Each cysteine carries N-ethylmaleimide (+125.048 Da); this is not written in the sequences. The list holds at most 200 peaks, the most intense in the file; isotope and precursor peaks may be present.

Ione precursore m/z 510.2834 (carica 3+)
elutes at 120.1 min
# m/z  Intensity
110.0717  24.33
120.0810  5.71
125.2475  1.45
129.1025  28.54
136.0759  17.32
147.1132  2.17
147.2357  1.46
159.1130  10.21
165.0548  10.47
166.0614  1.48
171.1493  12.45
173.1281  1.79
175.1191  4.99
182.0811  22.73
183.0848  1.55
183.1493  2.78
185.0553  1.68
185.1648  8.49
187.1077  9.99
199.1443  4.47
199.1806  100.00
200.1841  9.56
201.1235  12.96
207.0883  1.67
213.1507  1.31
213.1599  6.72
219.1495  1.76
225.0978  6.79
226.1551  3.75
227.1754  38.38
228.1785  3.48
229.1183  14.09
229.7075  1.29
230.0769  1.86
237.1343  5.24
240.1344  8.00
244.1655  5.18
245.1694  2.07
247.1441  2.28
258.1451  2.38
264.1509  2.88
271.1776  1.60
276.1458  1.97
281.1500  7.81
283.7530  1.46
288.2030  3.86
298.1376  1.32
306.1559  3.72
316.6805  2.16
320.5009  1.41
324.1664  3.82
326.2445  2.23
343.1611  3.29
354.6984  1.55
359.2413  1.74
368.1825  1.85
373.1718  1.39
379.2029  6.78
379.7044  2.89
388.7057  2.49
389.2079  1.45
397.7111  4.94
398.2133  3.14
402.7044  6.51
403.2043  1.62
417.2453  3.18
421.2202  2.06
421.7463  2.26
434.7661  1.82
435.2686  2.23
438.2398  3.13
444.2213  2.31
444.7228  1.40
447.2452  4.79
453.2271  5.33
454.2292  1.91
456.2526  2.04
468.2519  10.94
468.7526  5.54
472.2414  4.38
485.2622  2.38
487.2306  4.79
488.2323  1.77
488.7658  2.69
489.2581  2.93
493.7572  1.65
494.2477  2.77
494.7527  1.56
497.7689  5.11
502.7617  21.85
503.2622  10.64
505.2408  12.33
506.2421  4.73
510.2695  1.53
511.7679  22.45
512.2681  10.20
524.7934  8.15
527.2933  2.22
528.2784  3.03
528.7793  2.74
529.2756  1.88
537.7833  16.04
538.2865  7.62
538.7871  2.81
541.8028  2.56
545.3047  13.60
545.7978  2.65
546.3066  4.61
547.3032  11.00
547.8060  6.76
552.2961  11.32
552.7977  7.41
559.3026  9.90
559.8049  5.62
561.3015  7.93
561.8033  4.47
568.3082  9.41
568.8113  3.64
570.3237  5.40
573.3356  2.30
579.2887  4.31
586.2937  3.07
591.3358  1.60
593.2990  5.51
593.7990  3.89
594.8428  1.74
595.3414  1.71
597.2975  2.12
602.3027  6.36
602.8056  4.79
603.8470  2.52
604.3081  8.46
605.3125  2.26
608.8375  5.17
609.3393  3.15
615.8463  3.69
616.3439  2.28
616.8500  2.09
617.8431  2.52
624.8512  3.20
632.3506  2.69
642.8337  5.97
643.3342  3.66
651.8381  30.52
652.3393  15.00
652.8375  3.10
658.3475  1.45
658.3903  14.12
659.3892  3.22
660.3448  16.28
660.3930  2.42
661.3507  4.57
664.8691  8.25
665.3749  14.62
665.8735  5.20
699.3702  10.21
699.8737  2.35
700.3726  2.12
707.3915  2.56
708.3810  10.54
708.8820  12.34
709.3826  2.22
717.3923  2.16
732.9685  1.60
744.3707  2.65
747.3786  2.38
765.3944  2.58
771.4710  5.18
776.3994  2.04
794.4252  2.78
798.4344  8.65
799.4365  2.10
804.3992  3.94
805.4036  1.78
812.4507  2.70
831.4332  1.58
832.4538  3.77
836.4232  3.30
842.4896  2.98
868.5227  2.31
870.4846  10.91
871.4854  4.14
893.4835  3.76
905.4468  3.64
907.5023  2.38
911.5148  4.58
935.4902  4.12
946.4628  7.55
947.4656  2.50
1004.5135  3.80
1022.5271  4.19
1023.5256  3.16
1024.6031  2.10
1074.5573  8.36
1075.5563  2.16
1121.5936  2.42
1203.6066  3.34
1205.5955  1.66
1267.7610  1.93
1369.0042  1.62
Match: LLVEKDNIVHSVY [0.99]
Modifications: none
Molecular formula: C70H113N17O21
Calculated mass: 1527.8297 Da
Precursor mass error: -0.9 ppm
Share of listed intensity explained: 48%
Cleavages seen: 12 of 12
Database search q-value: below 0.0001
From protein: Uncharacterized protein DmX (Rbcn-3A, Q24593)
Position in protein: 3417-3429
Fragment matches:
- immonium H, 110.0717
- immonium Y, 136.0759
- SV-CO internal, 159.1130
- y1, 182.0811
- y1 iso1, 183.0848
- LV-CO internal, 185.1648
- SV internal, 187.1077
- a2, 199.1806
- a2 iso1, 200.1841
- VE-CO internal, 201.1235
- HS-H2O internal, 207.0883
- LV internal, 213.1599
- HS internal, 225.0978
- b2, 227.1754
- b2 iso1, 228.1785
- VE internal, 229.1183
- DN internal, 230.0769
- VH internal, 237.1343
- EK-H2O internal, 240.1344
- EK internal, 258.1451
- y2, 281.1500
- VHS-H2O internal, 306.1559
- VHS internal, 324.1664
- b3, 326.2445
- DNI internal, 343.1611
- y3, 368.1825
- EKD internal, 373.1718
- VEKD internal, 472.2414
- y4-H2O, 487.2306
- y4-H2O iso1, 488.2323
- y4, 505.2408
- y4 iso1, 506.2421
- y9²⁺, 537.7833
- y9²⁺ iso1, 538.2865
- y9²⁺ iso2, 538.7871
- y5-H2O, 586.2937
- y10-H2O²⁺, 593.2990
- y10-H2O²⁺ iso1, 593.7990
- y10²⁺, 602.3027
- y10²⁺ iso1, 602.8056
- y5, 604.3081
- y5 iso1, 605.3125
- b11-H2O²⁺, 615.8463
- b11-H2O²⁺ iso1, 616.3439
- b11-H2O²⁺ iso2, 616.8500
- b11²⁺, 624.8512
- y11-H2O²⁺, 642.8337
- y11-H2O²⁺ iso1, 643.3342
- y11²⁺, 651.8381
- y11²⁺ iso1, 652.3393
- y11²⁺ iso2, 652.8375
- b12-H2O²⁺, 665.3749
- b12-H2O²⁺ iso1, 665.8735
- y12²⁺, 708.3810
- y12²⁺ iso1, 708.8820
- y12²⁺ iso2, 709.3826
- y6, 717.3923
- b7, 812.4507
- y7, 831.4332
- y8, 946.4628
- y8 iso1, 947.4656
- b9, 1024.6031
- y9, 1074.5573
- y9 iso1, 1075.5563
- y10, 1203.6066

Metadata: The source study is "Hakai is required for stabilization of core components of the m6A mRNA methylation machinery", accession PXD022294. Species of origin: Drosophila melanogaster. Conditions of this sample: strain: S2R+; material: cells; genotype: control knockdown (lacZ dsRNA). Protein digestion was performed with trypsin. Fragmentation by HCD; spectra measured on Q Exactive Plus.